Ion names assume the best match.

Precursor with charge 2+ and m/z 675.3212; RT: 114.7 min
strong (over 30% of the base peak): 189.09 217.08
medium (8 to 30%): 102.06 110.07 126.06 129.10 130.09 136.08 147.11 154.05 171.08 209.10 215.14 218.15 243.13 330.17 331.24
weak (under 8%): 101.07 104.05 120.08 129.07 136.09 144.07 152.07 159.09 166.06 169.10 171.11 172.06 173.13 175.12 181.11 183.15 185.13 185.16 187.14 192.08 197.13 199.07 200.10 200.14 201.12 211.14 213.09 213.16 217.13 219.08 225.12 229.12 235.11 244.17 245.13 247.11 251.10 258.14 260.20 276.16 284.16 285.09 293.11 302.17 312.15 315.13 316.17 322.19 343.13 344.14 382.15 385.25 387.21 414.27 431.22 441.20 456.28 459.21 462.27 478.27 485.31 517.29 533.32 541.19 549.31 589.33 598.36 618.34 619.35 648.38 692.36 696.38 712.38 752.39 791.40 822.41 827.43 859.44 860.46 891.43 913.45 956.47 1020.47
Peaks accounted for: no ion series assigned
Best hit: not identified
Observed mass: 1348.628 Da

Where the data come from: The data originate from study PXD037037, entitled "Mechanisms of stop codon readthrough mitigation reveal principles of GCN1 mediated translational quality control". Species in the dataset: Caenorhabditis elegans and Homo sapiens. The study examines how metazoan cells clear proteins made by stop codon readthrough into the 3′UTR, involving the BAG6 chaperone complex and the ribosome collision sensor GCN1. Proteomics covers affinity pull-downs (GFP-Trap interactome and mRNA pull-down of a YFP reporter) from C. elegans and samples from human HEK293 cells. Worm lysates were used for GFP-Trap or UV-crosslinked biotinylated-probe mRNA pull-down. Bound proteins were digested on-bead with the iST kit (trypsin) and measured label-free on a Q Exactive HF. Peptides were generated by digestion with trypsin. Fragmentation: HCD; instrument: Q Exactive HF.